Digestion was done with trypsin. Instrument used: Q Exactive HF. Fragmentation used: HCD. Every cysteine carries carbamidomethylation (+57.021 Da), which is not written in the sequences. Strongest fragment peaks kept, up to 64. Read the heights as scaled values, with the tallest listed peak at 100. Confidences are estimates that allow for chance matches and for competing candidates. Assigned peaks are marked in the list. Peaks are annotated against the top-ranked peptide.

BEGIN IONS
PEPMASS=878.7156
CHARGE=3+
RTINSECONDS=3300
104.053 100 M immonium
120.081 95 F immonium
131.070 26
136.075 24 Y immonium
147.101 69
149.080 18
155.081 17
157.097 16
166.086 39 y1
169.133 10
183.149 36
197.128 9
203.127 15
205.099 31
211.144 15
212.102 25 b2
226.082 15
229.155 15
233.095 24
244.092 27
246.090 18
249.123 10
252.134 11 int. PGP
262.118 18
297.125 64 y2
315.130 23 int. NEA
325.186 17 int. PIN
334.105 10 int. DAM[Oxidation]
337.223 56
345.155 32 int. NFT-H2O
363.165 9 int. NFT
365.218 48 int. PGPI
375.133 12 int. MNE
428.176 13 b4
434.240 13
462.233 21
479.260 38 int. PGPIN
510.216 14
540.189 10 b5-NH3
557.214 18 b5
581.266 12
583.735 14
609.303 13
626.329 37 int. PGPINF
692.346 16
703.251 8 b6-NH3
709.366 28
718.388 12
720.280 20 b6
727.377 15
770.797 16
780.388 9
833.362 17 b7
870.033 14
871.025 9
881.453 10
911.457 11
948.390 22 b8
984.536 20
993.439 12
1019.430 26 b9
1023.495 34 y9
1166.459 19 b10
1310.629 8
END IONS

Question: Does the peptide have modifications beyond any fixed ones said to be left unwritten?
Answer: Yes. What should be reported: oxidation on M10.

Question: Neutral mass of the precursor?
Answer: In daltons, 2633.125, from (m/z − 1.00728) × 3.

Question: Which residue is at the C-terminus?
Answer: Phenylalanine, F.

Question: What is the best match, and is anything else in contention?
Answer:
- NPTDEYLDAM[Oxidation]MNEAPGPINFTMF - confident

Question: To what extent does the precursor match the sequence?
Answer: The m/z calculates to 878.7114, so the error is +4.8 ppm.

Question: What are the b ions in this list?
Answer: b2, b4, b5, b6, b7, b8, b9 and b10.